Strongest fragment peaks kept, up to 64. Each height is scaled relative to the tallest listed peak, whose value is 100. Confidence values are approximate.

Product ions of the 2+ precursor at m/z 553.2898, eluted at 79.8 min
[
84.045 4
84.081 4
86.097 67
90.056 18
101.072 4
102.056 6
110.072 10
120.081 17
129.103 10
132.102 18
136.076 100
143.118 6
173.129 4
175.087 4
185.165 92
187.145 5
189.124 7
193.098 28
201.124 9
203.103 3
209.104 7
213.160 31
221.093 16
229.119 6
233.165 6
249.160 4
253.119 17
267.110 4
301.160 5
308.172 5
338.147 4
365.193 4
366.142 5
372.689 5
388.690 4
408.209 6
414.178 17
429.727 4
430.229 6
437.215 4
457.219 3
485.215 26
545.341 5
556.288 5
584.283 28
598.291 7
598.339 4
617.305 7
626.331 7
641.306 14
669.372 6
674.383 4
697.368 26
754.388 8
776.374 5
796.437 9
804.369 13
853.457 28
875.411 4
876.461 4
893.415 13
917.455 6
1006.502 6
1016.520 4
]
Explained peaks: y1+ 90.056; y2+ 253.119; y6+ 617.305; y8+ 893.415; y9+ 1006.502; b2+ 213.160; b5+ 626.331; b6+ 697.368; b7+ 796.437; b8+ 853.457; b9+ 1016.520; y8-H2O+ 875.411; a2+ 185.165; a5+ 598.339; a6+ 669.372; internal GY-CO 193.098; internal HA 209.104; internal GY 221.093; internal EH 267.110; internal HAV 308.172; internal EHA 338.147; internal HAVG 365.193; internal FEH 414.178; internal EHAV 437.215; internal FEHA 485.215; immonium E-H2O 84.045; immonium L/I 86.097; immonium E 102.056; immonium H 110.072; immonium F 120.081; immonium Y 136.076
Leading candidate: VLFEHAVGYA
Confidence in the match: firm
Modified residues: none
Intensity explained: 72%
Organism: Homo sapiens
Observed mass: 1104.565 Da

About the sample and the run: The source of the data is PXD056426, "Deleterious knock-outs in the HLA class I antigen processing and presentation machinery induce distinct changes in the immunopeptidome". Sample origin: Homo sapiens. The samples were not digested with a protease. These are HCD spectra acquired on Q Exactive HF.